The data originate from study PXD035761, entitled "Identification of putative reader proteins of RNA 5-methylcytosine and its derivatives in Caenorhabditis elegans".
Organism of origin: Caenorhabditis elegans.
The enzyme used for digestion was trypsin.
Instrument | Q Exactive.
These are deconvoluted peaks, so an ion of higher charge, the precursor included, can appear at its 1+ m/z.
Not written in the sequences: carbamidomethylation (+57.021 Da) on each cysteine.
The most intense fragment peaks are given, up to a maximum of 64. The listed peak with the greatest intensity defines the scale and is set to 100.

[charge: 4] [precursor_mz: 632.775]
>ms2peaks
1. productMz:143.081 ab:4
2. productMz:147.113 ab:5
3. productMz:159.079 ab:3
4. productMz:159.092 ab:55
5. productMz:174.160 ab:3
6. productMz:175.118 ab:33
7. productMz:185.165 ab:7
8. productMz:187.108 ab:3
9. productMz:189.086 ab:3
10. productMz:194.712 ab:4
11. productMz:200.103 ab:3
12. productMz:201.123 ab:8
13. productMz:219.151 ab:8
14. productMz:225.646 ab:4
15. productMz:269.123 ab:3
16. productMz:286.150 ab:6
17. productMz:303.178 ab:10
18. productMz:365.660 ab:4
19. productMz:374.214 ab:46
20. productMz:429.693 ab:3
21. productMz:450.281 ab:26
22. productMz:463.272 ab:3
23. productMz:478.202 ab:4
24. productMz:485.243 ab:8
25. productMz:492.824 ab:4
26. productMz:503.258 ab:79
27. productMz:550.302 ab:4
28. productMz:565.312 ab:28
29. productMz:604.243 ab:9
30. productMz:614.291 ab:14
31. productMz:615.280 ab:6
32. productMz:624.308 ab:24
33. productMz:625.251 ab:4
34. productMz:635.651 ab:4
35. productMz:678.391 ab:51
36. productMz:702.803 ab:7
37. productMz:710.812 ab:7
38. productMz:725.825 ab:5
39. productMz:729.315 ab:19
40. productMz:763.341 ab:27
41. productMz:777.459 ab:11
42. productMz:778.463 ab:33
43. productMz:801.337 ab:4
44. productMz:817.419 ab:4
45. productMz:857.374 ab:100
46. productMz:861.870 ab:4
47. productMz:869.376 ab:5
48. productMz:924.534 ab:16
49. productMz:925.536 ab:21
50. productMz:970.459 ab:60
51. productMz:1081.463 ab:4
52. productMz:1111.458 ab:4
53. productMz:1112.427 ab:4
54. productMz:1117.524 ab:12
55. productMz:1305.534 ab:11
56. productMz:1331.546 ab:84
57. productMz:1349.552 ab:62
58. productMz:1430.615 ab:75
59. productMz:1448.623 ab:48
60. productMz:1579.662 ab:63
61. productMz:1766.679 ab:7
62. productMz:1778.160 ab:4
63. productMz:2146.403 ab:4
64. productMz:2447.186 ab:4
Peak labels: y_1 = 175.118; y_2 = 303.178; y_3 = 374.214; y_4 = 503.258; y_6 = 763.341; b_2 = 143.081; b_11 = 1349.552; b_12 = 1448.623; b_13 = 1579.662; y_2-NH3 = 286.150; y_4-H2O = 485.243; y_5-H2O = 614.291; b_11-H2O = 1331.546; b_12-H2O = 1430.615; internal AQ = 200.103; internal TV = 201.123; W immonium = 159.092
Interpretation: AAYNEHDFYHTVMWMEEAQR (confidence 99%)
PTMs: none
Formula: C112H154N30O34S2
Calculated mass: 2527.0685 Da
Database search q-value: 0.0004
Residues the ladder does not order: Y3-T11, M15-E16